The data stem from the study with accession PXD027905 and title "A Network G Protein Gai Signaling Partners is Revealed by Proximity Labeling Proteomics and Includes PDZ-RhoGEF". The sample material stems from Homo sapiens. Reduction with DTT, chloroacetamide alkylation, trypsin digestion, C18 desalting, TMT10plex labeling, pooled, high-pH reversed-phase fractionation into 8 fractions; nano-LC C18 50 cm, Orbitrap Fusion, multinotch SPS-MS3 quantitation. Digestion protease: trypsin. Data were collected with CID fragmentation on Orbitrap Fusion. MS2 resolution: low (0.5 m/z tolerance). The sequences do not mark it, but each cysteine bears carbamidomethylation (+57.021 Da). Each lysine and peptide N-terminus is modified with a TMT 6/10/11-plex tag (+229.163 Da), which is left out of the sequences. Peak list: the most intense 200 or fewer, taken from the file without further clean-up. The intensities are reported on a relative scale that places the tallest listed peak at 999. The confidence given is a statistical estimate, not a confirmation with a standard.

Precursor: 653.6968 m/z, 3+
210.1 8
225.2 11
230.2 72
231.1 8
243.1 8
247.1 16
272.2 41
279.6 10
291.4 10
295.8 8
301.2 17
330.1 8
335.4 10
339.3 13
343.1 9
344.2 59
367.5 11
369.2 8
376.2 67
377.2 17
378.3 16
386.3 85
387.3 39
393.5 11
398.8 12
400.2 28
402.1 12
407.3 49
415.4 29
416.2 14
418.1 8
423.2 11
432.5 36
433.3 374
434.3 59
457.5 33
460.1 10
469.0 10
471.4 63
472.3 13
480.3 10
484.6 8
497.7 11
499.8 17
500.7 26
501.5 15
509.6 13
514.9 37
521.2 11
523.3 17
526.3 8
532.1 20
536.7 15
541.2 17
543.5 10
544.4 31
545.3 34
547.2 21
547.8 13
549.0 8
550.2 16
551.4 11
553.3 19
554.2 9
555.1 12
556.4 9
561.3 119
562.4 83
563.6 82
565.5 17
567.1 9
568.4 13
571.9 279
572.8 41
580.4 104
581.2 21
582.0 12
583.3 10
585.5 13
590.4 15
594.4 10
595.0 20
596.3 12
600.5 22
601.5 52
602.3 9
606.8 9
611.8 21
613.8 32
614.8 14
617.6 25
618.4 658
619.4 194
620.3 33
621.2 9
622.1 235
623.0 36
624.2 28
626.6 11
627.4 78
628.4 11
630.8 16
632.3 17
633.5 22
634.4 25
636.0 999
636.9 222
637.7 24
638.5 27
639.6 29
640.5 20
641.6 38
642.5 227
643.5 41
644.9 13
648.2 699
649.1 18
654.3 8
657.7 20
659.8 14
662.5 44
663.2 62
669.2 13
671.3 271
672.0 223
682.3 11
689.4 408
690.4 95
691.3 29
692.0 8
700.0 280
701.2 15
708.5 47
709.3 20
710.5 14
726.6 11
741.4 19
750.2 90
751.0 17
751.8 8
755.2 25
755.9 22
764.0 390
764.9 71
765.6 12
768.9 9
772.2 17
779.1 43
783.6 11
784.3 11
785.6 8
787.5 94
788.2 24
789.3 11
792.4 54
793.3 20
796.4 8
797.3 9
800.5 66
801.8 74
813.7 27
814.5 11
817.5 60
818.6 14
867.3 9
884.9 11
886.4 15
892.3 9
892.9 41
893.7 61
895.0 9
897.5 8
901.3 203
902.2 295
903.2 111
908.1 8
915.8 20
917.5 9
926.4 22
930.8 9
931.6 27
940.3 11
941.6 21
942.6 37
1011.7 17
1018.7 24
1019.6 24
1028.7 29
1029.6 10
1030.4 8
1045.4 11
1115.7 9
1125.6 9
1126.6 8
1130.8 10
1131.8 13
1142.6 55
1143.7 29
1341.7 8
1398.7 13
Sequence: RPSVGSQSNQAGQGK - almost certain
Modifications: only the fixed ones | Formula: C75[13C]8H141N25[15N]2O27 | Calculated monoisotopic mass: 1958.0699 Da | Explained intensity: 47% | Bonds covered: 9 of 14 | Organism: Homo sapiens | Observed mass: 1958.069 Da | Order not fixed by the main ion series: P2-Q7
Fragment matches:
- b10++, 636.0
- y4+, 618.4
- y5+, 689.4
- b13++, 764.0
- y2+, 433.3
- b12++, 700.0
- b9++, 571.9
- b11++, 671.3
- y4+ isotope, 619.4
- y3+, 561.3
- y5+ isotope, 690.4
- y14++, 787.5
- b1+, 386.3
- y1+, 376.2
- y6-NH3+, 800.5
- b7++, 471.4
- y6+, 817.5
- y2+ isotope, 434.3
- b9+, 1142.6
- b14++, 792.4
- b5-H2O+, 708.5
- b8++, 514.9
- b9+ isotope, 1143.7
- b8+, 1028.7
- y7+, 931.6
- y8+, 1018.7
- b7+, 941.6
- y1+ isotope, 377.2
- y6+ isotope, 818.6
- b8+ isotope, 1029.6